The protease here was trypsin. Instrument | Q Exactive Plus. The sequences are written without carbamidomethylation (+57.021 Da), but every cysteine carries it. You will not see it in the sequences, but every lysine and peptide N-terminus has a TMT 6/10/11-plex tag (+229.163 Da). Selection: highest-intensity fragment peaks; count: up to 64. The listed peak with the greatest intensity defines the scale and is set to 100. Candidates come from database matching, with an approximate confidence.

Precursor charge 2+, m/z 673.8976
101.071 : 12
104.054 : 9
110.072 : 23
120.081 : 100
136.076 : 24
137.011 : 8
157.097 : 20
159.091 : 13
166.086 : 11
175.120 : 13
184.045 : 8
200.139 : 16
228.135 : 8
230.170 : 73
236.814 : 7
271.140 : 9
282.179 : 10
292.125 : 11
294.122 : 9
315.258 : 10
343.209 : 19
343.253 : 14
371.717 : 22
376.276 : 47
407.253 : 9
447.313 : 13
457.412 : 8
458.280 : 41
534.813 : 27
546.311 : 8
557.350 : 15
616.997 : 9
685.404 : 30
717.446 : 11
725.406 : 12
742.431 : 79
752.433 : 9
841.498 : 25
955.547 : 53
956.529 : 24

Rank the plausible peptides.
* IDVQGVNLLF | 0.99

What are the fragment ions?
101.071 Q immonium; 120.081 F immonium; 157.097 int. GV; 166.086 y1; 200.139 int. VQ-CO; 228.135 int. VQ; 230.170 whole tag; 271.140 int. GVN; 315.258 a1; 343.253 b1; 458.280 b2; 557.350 b3; 685.404 b4; 725.406 b5-NH3; 742.431 b5; 841.498 b6; 955.547 b7